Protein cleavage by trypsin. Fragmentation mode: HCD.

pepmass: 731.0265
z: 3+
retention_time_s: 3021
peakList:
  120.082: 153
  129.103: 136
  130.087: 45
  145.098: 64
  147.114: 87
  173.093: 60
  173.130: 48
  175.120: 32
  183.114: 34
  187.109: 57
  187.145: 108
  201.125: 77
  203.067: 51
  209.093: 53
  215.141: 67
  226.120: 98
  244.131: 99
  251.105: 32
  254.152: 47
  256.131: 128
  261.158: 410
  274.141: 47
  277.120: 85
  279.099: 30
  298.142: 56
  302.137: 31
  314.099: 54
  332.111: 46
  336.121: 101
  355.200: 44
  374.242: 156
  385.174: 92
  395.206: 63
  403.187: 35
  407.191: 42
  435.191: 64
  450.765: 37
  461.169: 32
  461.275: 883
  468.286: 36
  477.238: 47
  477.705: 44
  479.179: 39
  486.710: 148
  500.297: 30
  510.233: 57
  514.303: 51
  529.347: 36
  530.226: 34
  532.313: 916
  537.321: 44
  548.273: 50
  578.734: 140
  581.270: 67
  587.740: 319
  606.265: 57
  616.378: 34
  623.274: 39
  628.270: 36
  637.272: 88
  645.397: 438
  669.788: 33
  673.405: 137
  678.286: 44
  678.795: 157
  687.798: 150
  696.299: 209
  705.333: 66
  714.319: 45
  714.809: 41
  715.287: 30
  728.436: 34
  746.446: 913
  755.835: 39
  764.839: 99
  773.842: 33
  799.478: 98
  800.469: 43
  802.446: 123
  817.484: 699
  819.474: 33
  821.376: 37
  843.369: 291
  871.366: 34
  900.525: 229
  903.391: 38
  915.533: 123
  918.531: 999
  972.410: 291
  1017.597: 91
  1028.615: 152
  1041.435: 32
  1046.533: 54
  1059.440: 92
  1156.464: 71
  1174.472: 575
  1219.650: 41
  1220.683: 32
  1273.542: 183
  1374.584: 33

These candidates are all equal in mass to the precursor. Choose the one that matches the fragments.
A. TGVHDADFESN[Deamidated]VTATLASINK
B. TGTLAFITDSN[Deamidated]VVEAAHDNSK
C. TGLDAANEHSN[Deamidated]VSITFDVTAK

It is A, TGVHDADFESN[Deamidated]VTATLASINK. The number of matched b and y ions is 27 for A, 1 for B and 1 for C.

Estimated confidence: 98%
Explained peaks: 120.082 [imm(F)] | 129.103 [y(1)-H2O+] | 130.087 [y(1)-NH3+] | 145.098 [int. TA-CO] | 147.114 [y(1)+] | 173.093 [int. TA] | 173.130 [int. VT-CO] | 183.114 [int. VT-H2O] | 187.145 [int. TL-CO] | 201.125 [int. VT] | 203.067 [int. SN[Deamidated]] | 215.141 [int. TL] | 244.131 [y(2)-NH3+] | 256.131 [int. TAT-H2O] | 261.158 [y(2)+] | 274.141 [int. TAT] | 277.120 [int. FE] | 302.137 [int. SN[Deamidated]V] | 314.099 [int. ESN[Deamidated]-H2O] | 332.111 [int. ESN[Deamidated]] | 374.242 [y(3)+] | 395.206 [b(4)+] | 403.187 [int. SN[Deamidated]VT] | 450.765 [y(9)-H2O++] | 461.275 [y(4)+] | 477.705 [b(9)-H2O++] | 479.179 [int. DFES] | 486.710 [b(9)++] | 500.297 [y(10)-H2O++] | 510.233 [b(5)+] | 514.303 [y(5)-H2O+] | 530.226 [b(10)++] | 532.313 [y(5)+] | 578.734 [b(11)-H2O++] | 581.270 [b(6)+] | 587.740 [b(11)++] | 628.270 [b(12)-H2O++] | 637.272 [b(12)++] | 645.397 [y(6)+] | 678.286 [b(7)-H2O+] | 678.795 [b(13)-H2O++] | 687.798 [b(13)++] | 696.299 [b(7)+] | 714.319 [b(14)-H2O++] | 714.809 [b(14)-NH3++] | 728.436 [y(7)-H2O+] | 746.446 [y(7)+] | 764.839 [b(15)-H2O++] | 773.842 [b(15)++] | 799.478 [y(8)-H2O+] | 817.484 [y(8)+] | 821.376 [b(16)-H2O++] | 843.369 [b(8)+] | 900.525 [y(9)-H2O+] | 918.531 [y(9)+] | 972.410 [b(9)+] | 1017.597 [y(10)+] | 1041.435 [b(10)-H2O+] | 1059.440 [b(10)+] | 1156.464 [b(11)-H2O+] | 1174.472 [b(11)+] | 1219.650 [y(12)+] | 1273.542 [b(12)+] | 1374.584 [b(13)+]